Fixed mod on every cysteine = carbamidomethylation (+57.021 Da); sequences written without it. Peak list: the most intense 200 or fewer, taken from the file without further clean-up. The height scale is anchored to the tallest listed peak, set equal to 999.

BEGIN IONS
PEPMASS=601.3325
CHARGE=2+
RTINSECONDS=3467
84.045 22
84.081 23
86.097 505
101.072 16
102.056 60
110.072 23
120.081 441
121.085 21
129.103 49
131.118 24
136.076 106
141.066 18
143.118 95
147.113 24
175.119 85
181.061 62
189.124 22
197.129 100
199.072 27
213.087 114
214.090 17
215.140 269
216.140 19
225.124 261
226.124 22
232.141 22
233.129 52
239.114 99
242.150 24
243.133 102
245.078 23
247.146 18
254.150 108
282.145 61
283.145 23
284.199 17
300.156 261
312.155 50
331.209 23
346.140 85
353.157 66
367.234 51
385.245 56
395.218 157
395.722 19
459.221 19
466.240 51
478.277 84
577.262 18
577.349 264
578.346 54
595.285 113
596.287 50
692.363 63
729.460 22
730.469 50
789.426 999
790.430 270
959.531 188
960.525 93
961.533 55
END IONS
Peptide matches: {"ELGLPDVFVGR": "secure"}
Calculated mass: 1200.6503 Da | Matched intensity: 71% | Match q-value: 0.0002 | Observed mass: 1200.650 Da | Residues whose order the peaks leave open: E1-L2, P5-D6
Fragment ions: 789.43 (y7); 86.10 (imm. L/I); 120.08 (imm. F); 790.43 (y7 iso1); 215.14 (a2); 577.35 (y5); 225.12 (b2-H2O); 300.16 (b3); 959.53 (y9); 395.22 (y7++); 213.09 (PD internal); 243.13 (b2); 175.12 (y1); 478.28 (y4); 282.15 (b3-H2O); 102.06 (a1); 312.16 (PDV internal); 331.21 (y3); 84.05 (imm. E-H2O); 232.14 (y2); 121.09 (imm. F iso1); 459.22 (PDVF internal); 395.72 (y7++ iso1); 247.15 (VF internal); 214.09 (PD internal iso1); 284.20 (LGL internal)

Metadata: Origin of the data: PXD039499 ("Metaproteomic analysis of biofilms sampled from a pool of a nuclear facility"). Conditions of this sample: organism: biofilm bacterial community (Sphingomonas, Caulobacter, Acidovorax); material: biofilm scraped from pool wall; setting: storage pool for radioactive materials in a nuclear facility. enzyme=trypsin. MS/MS acquired on Q Exactive HF.